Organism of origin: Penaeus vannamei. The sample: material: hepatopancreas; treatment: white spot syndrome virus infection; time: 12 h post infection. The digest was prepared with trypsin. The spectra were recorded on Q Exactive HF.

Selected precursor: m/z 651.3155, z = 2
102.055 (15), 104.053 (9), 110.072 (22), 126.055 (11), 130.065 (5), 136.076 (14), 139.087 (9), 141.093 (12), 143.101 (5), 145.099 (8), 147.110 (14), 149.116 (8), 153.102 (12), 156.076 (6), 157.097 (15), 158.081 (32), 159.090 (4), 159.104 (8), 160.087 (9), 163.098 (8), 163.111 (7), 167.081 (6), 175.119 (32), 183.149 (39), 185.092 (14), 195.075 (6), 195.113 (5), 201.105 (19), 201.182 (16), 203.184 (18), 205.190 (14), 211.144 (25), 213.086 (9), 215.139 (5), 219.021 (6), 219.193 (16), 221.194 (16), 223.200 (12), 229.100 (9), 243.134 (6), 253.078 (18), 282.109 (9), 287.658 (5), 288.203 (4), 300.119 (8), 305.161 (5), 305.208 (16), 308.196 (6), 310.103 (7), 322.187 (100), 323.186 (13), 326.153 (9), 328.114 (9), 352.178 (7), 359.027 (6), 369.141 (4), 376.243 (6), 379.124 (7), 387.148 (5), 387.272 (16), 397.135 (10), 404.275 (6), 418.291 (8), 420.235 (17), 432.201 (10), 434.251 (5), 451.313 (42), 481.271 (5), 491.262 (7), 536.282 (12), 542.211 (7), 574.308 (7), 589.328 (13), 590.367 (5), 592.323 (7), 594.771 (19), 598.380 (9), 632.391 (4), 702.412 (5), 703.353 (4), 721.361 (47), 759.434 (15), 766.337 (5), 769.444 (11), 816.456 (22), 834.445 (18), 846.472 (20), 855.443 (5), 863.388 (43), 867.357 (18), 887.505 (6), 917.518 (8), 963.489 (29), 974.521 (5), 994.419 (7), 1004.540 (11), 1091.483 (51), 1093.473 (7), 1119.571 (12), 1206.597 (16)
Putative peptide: LPPMPDDVDFR (confident)
Molecular formula: C58H88N14O18S
Monoisotopic mass: 1300.6122 Da
Error: +3.3 ppm
Explained intensity: 29%
Cleavages seen: 8 of 10
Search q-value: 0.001
Source protein: Putative xanthine dehydrogenase-like (C7M84_017828, A0A3R7LTW6)
Location: 1215-1225
Species: Penaeus vannamei
Measured neutral mass: 1300.616 Da
Order taken from the database: V8-D9
Annotation: [(104.053, "imm M"), (175.119, "y1"), (183.149, "a2"), (211.144, "b2"), (305.161, "y2-NH3"), (308.196, "b3"), (322.187, "y2"), (326.153, "PPM internal"), (328.114, "PDD internal"), (432.201, "y7²⁺"), (536.282, "b5"), (542.211, "PDDVD internal"), (594.771, "y10²⁺"), (766.337, "b7"), (863.388, "y7"), (994.419, "y8"), (1091.483, "y9")]